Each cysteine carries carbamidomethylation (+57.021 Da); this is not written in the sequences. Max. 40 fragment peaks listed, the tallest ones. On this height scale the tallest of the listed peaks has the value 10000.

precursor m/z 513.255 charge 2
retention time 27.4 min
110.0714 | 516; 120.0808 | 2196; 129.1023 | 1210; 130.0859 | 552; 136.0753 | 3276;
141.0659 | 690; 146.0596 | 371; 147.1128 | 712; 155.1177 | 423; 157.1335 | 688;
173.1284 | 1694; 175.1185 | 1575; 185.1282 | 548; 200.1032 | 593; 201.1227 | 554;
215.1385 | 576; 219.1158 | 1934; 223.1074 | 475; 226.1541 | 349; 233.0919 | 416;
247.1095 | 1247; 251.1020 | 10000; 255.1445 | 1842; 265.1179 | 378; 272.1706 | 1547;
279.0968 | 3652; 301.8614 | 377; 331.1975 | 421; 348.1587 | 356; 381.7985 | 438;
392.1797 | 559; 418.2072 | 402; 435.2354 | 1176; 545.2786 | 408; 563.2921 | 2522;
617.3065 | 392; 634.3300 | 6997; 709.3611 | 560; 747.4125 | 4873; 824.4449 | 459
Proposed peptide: DYLAQYPR
Reliability: 99%
PTMs: none; Theoretical neutral mass: 1024.4978 Da; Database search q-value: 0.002; Observed mass: 1024.495 Da
Marked peaks:
251.1020: a(2)
634.3300: y(5)
747.4125: y(6)
279.0968: b(2)
136.0753: immonium Y
563.2921: y(4)
255.1445: y(2)-NH3
175.1185: y(1)
272.1706: y(2)
435.2354: y(3)
157.1335: int(LA-CO)
200.1032: int(AQ)
392.1797: b(3)
185.1282: int(LA)
545.2786: y(4)-H2O
418.2072: y(3)-NH3
617.3065: y(5)-NH3

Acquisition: The digesting enzyme was trypsin. The peptide ions were fragmented by HCD; the mass spectrometer was Q Exactive.